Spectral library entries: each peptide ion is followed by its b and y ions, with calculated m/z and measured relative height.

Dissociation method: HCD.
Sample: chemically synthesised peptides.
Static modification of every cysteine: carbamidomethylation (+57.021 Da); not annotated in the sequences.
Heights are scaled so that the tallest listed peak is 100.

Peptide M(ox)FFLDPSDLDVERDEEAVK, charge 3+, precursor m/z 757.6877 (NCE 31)
mz 147.113 intens 18.0 <y1>
mz 246.181 intens 8.0 <y2>
mz 295.111 intens 35.0 <b2>
mz 317.218 intens 7.0 <y3>
mz 442.180 intens 36.0 <b3>
mz 446.261 intens 3.0 <y4>
mz 537.775 intens 6.0 <y9^2>
mz 555.264 intens 2.0 <b4>
mz 575.304 intens 4.0 <y5>
mz 651.830 intens 9.0 <y11^2>
mz 670.291 intens 3.0 <b5>
mz 709.344 intens 2.0 <y12^2>
mz 752.860 intens 3.0 <y13^2>
mz 801.386 intens 100.0 <y14^2>
mz 858.900 intens 20.0 <y15^2>
mz 915.442 intens 25.0 <y16^2>
mz 988.976 intens 21.0 <y17^2>
mz 1062.510 intens 3.0 <y18^2>
mz 1074.543 intens 4.0 <y9>
mz 1189.570 intens 4.0 <y10>
mz 1302.654 intens 5.0 <y11>
mz 1601.765 intens 2.0 <y14>

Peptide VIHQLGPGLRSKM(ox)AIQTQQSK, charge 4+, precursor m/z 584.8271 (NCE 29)
mz 147.113 intens 12.7 <y1>
mz 213.160 intens 16.4 <b2>
mz 234.145 intens 20.0 <y2>
mz 324.695 intens 1.8 <b6^2>
mz 350.219 intens 40.0 <b3>
mz 360.188 intens 1.8 <y6^2>
mz 362.203 intens 7.3 <y3>
mz 478.277 intens 18.2 <b4>
mz 490.262 intens 9.1 <y4>
mz 502.285 intens 14.6 <b14^3>
mz 512.284 intens 1.8 <y13^3>
mz 525.766 intens 3.6 <y9^2>
mz 539.980 intens 23.6 <b15^3>
mz 563.642 intens 12.7 <y15^3>
mz 582.649 intens 29.1 <y16^3>
mz 582.666 intens 1.8 <b16^3>
mz 591.310 intens 54.5 <y5>
mz 616.349 intens 10.9 <b17^3>
mz 620.344 intens 29.1 <y17^3>
mz 643.888 intens 10.9 <b12^2>
mz 648.383 intens 9.1 <b6>
mz 659.035 intens 7.3 <b18^3>
mz 663.030 intens 23.6 <y18^3>
mz 701.721 intens 3.6 <b19^3>
mz 708.716 intens 100.0 <y19^3>
mz 711.380 intens 30.9 <y12^2>
mz 717.406 intens 3.6 <b13^2>
mz 719.368 intens 74.6 <y6>
mz 746.411 intens 12.7 <y20^3>
mz 752.924 intens 7.3 <b14^2>
mz 796.433 intens 5.5 <y14^2>
mz 809.466 intens 5.5 <b15^2>
mz 832.452 intens 9.1 <y7>
mz 844.959 intens 7.3 <y15^2>
mz 873.470 intens 18.2 <y16^2>
mz 903.489 intens 3.6 <y8>
mz 930.012 intens 12.7 <y17^2>
mz 994.041 intens 5.5 <y18^2>

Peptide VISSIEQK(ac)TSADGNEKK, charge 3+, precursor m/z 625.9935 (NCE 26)
mz 147.113 intens 1.0 <y1>
mz 213.160 intens 14.0 <b2>
mz 275.208 intens 2.0 <y2>
mz 288.161 intens 1.0 <y5^2>
mz 300.192 intens 1.0 <b3>
mz 560.286 intens 2.0 <y10^2>
mz 575.315 intens 4.0 <y5>
mz 624.315 intens 2.0 <y11^2>
mz 679.844 intens 2.0 <b13^2>
mz 688.836 intens 6.0 <y12^2>
mz 690.342 intens 2.0 <y6>
mz 745.378 intens 5.0 <y13^2>
mz 761.379 intens 2.0 <y7>
mz 788.894 intens 8.0 <y14^2>
mz 832.410 intens 100.0 <y15^2>
mz 848.411 intens 4.0 <y8>
mz 888.952 intens 7.0 <y16^2>
mz 949.458 intens 5.0 <y9>
mz 1119.564 intens 2.0 <y10>
mz 1247.623 intens 1.0 <y11>
mz 1376.665 intens 1.0 <y12>

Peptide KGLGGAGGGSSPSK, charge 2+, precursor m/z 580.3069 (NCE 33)
mz 147.113 intens 53.8 <y1>
mz 186.124 intens 16.5 <b2>
mz 234.145 intens 20.9 <y2>
mz 299.208 intens 24.2 <b3>
mz 331.198 intens 100.0 <y3>
mz 356.229 intens 8.8 <b4>
mz 413.251 intens 5.5 <b5>
mz 418.230 intens 16.5 <y4>
mz 431.207 intens 1.1 <y11^2>
mz 484.288 intens 13.2 <b6>
mz 487.749 intens 4.4 <y12^2>
mz 505.262 intens 5.5 <y5>
mz 507.254 intens 5.5 <b13^2>
mz 516.259 intens 2.2 <y13^2>
mz 541.309 intens 4.4 <b7>
mz 562.283 intens 26.4 <y6>
mz 598.331 intens 4.4 <b8>
mz 619.305 intens 11.0 <y7>
mz 655.352 intens 6.6 <b9>
mz 676.326 intens 36.3 <y8>
mz 742.384 intens 12.1 <b10>
mz 747.363 intens 16.5 <y9>
mz 804.385 intens 27.5 <y10>
mz 829.416 intens 64.8 <b11>
mz 861.406 intens 69.2 <y11>
mz 926.469 intens 2.2 <b12>
mz 974.490 intens 33.0 <y12>
mz 1013.501 intens 27.5 <b13>
mz 1031.512 intens 81.3 <y13>

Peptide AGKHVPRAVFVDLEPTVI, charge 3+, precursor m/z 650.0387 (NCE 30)
mz 132.102 intens 11.0 <y1>
mz 231.170 intens 12.0 <y2>
mz 257.161 intens 1.0 <b3>
mz 394.220 intens 1.0 <b4>
mz 429.271 intens 11.0 <y4>
mz 493.288 intens 8.0 <b5>
mz 532.312 intens 3.0 <b10^2>
mz 558.313 intens 1.0 <y5>
mz 581.846 intens 5.0 <b11^2>
mz 639.359 intens 28.0 <b12^2>
mz 695.901 intens 29.0 <b13^2>
mz 746.442 intens 7.0 <b7>
mz 760.423 intens 100.0 <b14^2>
mz 808.949 intens 3.0 <b15^2>
mz 846.478 intens 1.0 <y15^2>
mz 859.473 intens 13.0 <b16^2>
mz 909.007 intens 3.0 <b17^2>
mz 916.548 intens 1.0 <b9>
mz 1162.684 intens 2.0 <b11>
mz 1277.711 intens 3.0 <b12>
mz 1390.795 intens 2.0 <b13>
mz 1519.838 intens 4.0 <b14>

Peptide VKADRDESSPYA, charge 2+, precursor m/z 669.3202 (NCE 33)
mz 228.171 intens 11.0 <b2>
mz 253.118 intens 29.0 <y2>
mz 350.171 intens 94.0 <y3>
mz 414.235 intens 5.0 <b4>
mz 437.203 intens 7.0 <y4>
mz 494.738 intens 24.0 <b9^2>
mz 543.265 intens 55.0 <b10^2>
mz 619.786 intens 12.0 <y11^2>
mz 624.796 intens 19.0 <b11^2>
mz 685.363 intens 8.0 <b6>
mz 814.405 intens 11.0 <b7>
mz 901.437 intens 15.0 <b8>
mz 924.406 intens 6.0 <y8>
mz 988.469 intens 100.0 <b9>
mz 1039.433 intens 9.0 <y9>
mz 1110.470 intens 65.0 <y10>

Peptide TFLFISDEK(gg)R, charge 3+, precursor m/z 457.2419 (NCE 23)
mz 175.119 intens 3.0 <y1>
mz 209.132 intens 1.0 <y2^2>
mz 249.123 intens 57.0 <b2>
mz 273.653 intens 2.0 <y3^2>
mz 331.167 intens 6.0 <y4^2>
mz 362.207 intens 17.0 <b3>
mz 374.683 intens 15.0 <y5^2>
mz 417.257 intens 11.0 <y2>
mz 431.225 intens 21.0 <y6^2>
mz 504.759 intens 37.0 <y7^2>
mz 509.276 intens 18.0 <b4>
mz 546.299 intens 14.0 <y3>
mz 561.301 intens 100.0 <y8^2>
mz 622.360 intens 7.0 <b5>
mz 634.835 intens 12.0 <y9^2>
mz 661.326 intens 25.0 <y4>
mz 748.358 intens 69.0 <y5>
mz 861.442 intens 35.0 <y6>
mz 1008.511 intens 5.0 <y7>

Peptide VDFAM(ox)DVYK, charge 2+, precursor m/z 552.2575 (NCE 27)
mz 147.113 intens 11.0 <y1>
mz 215.103 intens 69.0 <b2>
mz 310.176 intens 17.0 <y2>
mz 362.171 intens 10.0 <b3>
mz 371.676 intens 2.0 <y6^2>
mz 409.245 intens 6.0 <y3>
mz 433.208 intens 2.0 <b4>
mz 445.210 intens 68.0 <y7^2>
mz 502.723 intens 4.0 <y8^2>
mz 524.271 intens 11.0 <y4>
mz 580.244 intens 7.0 <b5>
mz 671.307 intens 37.0 <y5>
mz 695.271 intens 6.0 <b6>
mz 742.344 intens 65.0 <y6>
mz 794.339 intens 2.0 <b7>
mz 889.412 intens 100.0 <y7>
mz 1004.439 intens 75.0 <y8>

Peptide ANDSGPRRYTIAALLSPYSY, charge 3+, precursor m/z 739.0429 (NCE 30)
mz 182.081 intens 47.0 <y1>
mz 269.113 intens 54.0 <y2>
mz 432.177 intens 2.0 <y3>
mz 529.229 intens 14.0 <y4>
mz 616.261 intens 3.0 <y5>
mz 687.350 intens 5.0 <b13^2>
mz 743.892 intens 17.0 <b14^2>
mz 800.434 intens 26.0 <b15^2>
mz 843.950 intens 100.0 <b16^2>
mz 892.476 intens 3.0 <b17^2>
mz 974.008 intens 66.0 <b18^2>
mz 1017.524 intens 25.0 <b19^2>